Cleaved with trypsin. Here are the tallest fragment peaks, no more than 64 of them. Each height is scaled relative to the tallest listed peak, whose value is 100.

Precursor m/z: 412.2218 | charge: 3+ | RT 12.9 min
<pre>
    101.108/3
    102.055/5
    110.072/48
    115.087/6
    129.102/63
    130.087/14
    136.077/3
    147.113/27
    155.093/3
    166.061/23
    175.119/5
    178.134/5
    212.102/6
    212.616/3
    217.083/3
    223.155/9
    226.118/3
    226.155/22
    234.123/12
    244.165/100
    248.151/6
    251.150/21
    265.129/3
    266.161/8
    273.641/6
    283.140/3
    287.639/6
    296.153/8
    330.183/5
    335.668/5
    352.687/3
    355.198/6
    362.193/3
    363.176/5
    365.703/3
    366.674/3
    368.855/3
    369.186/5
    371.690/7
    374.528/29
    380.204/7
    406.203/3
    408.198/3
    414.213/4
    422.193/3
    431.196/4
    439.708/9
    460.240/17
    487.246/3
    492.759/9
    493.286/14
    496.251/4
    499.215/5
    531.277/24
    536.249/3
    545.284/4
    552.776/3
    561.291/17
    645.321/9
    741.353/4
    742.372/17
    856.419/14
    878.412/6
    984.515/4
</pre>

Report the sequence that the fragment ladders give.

For the precursor at m/z 412.2218 in charge state 3+, the neutral mass is 1233.644 Da.

For the y series, read from the C-terminus and start from water plus a proton (19.018):
y1 147.113: +128.095 = K
y2 244.165: +97.052 = P
y4 460.240: +216.075 = a gap that may be D + T, or E + S (this step gives no order)
y5 531.277: +71.037 = A
y6 645.321: +114.044 = N
y7 742.372: +97.051 = P
y8 856.419: +114.047 = N
y9 984.515: +128.096 = K
From the last y ion to the intact peptide (MH+): 250.14 = a gap that may be H + L/I (this step gives no order)

b series from the N-terminal end, starting value H+ (1.007):
b2 251.150: +250.143 = a gap that may be H + L/I (this step gives no order)
b4 493.286: +242.136 = a gap that may be E + L/I, or K + N (this step gives no order)

These singly charged ions give only part of the sequence: (250.143 Da)KNPNA(216.075 Da)PK.

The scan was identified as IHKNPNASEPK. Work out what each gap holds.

The gap of 250.143 is IH, calculated 250.143.
The gap of 216.075 is SE, calculated 216.075.
Its calculated mass is 1233.647 Da, and the precursor gives 1233.644.

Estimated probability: 0.99
Explained peaks: imm. K 101.11, imm. E 102.06, imm. H 110.07, y1-H2O 129.10, y1-NH3 130.09, y1 147.11, internal NP 212.10, internal SE 217.08, a2 223.16, y2-H2O 226.16, y2 244.17, b2 251.15, internal HK 266.16, internal PNA 283.14, y3-H2O 355.20, y7-NH3++ 363.18, y7++ 371.69, y10+++ 374.53, internal HKN 380.20, y4 460.24, b9-H2O++ 487.25, y9++ 492.76, b4 493.29, b9++ 496.25, internal PNASE 499.22, y5 531.28, y10-NH3++ 552.78, y10++ 561.29, y6 645.32, y7 742.37, y8 856.42, y9 984.52